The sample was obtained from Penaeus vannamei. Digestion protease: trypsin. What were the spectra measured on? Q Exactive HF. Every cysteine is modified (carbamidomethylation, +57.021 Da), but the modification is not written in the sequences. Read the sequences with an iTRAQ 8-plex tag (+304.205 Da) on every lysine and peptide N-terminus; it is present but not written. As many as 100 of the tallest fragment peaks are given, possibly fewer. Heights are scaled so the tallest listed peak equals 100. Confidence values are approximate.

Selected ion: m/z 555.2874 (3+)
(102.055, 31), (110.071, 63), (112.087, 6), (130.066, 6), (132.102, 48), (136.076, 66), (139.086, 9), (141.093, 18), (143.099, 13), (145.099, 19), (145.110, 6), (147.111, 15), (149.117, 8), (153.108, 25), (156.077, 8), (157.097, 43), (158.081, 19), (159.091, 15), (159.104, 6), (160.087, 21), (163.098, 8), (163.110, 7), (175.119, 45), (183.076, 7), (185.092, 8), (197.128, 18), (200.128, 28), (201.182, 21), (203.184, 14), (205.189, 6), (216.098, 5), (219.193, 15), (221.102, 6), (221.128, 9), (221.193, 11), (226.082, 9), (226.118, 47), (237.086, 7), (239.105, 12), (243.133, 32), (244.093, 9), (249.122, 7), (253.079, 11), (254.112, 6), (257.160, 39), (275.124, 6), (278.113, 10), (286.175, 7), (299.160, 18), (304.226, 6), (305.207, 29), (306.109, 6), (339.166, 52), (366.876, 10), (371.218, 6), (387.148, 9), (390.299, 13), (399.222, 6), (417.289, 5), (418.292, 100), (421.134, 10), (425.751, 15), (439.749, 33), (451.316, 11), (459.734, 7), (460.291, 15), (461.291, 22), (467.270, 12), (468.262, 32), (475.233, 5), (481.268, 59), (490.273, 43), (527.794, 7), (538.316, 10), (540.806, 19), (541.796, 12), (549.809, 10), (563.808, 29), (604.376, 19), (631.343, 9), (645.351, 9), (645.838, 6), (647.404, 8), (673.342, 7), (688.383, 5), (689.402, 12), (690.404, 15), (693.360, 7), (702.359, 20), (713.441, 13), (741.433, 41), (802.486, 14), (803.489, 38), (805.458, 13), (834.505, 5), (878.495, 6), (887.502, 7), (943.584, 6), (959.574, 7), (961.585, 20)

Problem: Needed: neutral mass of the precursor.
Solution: The m/z less the proton mass (1.00728), all multiplied by 3, is 1662.840 Da.

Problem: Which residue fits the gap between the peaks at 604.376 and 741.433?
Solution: Gap 137.057: histidine (H), residue mass 137.059.

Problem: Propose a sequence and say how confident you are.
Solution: {"IWHHTFYNEL": "99%"}

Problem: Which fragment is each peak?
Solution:
- b1, 418.29
- imm(Y), 136.08
- imm(H), 110.07
- b5-H2O 2+, 481.27
- y1, 132.10
- b5 2+, 490.27
- b3, 741.43
- b4 2+, 439.75
- y2-H2O, 243.13
- imm(E), 102.06
- b6 2+, 563.81
- b8 2+, 702.36
- b2, 604.38
- imm(W), 159.09
- a3, 713.44
- a1, 390.30
- b8-H2O 2+, 693.36
- b3 2+, 371.22
- b4, 878.50